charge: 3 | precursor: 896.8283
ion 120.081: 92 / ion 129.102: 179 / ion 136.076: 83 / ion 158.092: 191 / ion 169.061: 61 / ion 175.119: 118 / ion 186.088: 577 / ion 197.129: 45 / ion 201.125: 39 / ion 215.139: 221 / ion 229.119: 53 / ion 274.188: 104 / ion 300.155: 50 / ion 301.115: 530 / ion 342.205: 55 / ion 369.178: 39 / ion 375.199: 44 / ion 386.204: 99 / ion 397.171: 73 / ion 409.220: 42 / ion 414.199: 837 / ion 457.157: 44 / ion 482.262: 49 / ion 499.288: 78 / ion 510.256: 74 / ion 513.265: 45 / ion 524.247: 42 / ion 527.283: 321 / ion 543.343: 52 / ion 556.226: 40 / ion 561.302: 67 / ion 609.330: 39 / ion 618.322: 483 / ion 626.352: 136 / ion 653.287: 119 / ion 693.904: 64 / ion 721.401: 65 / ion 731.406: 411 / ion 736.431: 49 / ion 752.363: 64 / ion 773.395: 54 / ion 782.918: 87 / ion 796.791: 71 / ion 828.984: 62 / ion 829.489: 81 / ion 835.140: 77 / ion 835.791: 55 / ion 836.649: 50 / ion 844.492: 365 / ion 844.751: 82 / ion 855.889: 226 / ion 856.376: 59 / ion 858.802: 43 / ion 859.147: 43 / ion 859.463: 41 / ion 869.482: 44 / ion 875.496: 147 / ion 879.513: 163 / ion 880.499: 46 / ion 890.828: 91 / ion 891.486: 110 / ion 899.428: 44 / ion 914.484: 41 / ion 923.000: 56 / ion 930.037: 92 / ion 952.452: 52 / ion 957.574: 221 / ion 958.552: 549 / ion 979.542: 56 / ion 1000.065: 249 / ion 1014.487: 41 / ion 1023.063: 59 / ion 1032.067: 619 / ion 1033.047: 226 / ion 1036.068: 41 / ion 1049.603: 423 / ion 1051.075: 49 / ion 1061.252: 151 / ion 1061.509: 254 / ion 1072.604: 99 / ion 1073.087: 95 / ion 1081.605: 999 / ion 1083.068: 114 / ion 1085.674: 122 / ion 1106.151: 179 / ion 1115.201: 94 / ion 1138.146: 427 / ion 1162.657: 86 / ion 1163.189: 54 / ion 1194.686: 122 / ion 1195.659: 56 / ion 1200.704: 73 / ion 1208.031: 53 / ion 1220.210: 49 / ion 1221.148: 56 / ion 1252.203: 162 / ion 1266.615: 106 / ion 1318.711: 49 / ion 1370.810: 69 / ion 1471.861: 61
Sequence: NADLIVM(ox)GTTGKTGLDKLLLGSVAER
Probability correct: 99%
Formula: C115H202N32O39S
Calculated monoisotopic mass: 2687.4528 Da
Explained intensity: 74%
Cleavages seen: 20 of 25
Source protein: Universal stress protein (Usp) (MMP0585, Q6LZN9)
Residues: 104-129
Neutral mass: 2687.463 Da
Residues the ladder does not order: N1-A2, G11-K12, G14-L15, S22-V23, A24-E25
Labelled peaks: 175.119 (y(1)) | 375.199 (y(3)) | 561.302 (y(5)) | 618.322 (y(6)) | 731.406 (y(7)) | 844.492 (y(8)) | 957.574 (y(9)) | 1085.674 (y(10)) | 543.343 (y(10)(2+)) | 1200.704 (y(11)) | 1370.810 (y(13)) | 1471.861 (y(14)) | 736.431 (y(14)(2+)) | 828.984 (y(16)(2+)) | 879.513 (y(17)(2+)) | 930.037 (y(18)(2+)) | 958.552 (y(19)(2+)) | 1032.067 (y(20)(2+)) | 1081.605 (y(21)(2+)) | 1138.146 (y(22)(2+)) | 1194.686 (y(23)(2+)) | 796.791 (y(23)(3+)) | 1252.203 (y(24)(2+)) | 835.140 (y(24)(3+)) | 186.088 (b(2)) | 301.115 (b(3)) | 414.199 (b(4)) | 527.283 (b(5)) | 626.352 (b(6)) | 773.395 (b(7)) | 923.000 (b(18)(2+)) | 979.542 (b(19)(2+)) | 1036.068 (b(20)(2+)) | 1000.065 (y(20)-64(2+)) | 1023.063 (y(20)-18(2+)) | 1049.603 (y(21)-64(2+)) | 1072.604 (y(21)-18(2+)) | 1073.087 (y(21)-17(2+)) | 1106.151 (y(22)-64(2+)) | 169.061 (b(2)-17) | 397.171 (b(4)-17) | 510.256 (b(5)-17) | 609.330 (b(6)-17) | 1014.487 (b(10)-18) | 914.484 (b(18)-17(2+)) | 158.092 (a(2)) | 386.204 (a(4)) | 499.288 (a(5)) | 875.496 (parent-64(3+)) | 890.828 (parent-18(3+)) | 201.125 (int(DL-28)) | 229.119 (int(DL)) | 300.155 (int(ADL)) | 342.205 (int(DLI)) | 829.489 (y(16)(2+) M+1)
Likely interfering peptide: EIPDEDVVKIMGHRQPGEDYKTVHPPLEEMDFVEDYAR, charge 5, m/z 897.63; its peaks: 409.220 (y(3)) | 524.247 (y(4)) | 752.363 (y(6)) | 899.428 (y(7))

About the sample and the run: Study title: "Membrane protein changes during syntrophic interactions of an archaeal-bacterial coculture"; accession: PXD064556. Organisms in this study: Nitratidesulfovibrio vulgaris str. Hildenborough and Methanococcus maripaludis S2. Recorded for this sample: treatment: monoculture; material: whole cells; medium: CCMA medium, anaerobic, 37 °C; time: stationary phase. Proteolysis was carried out with trypsin. Acquisition: HCD on Orbitrap Exploris 480.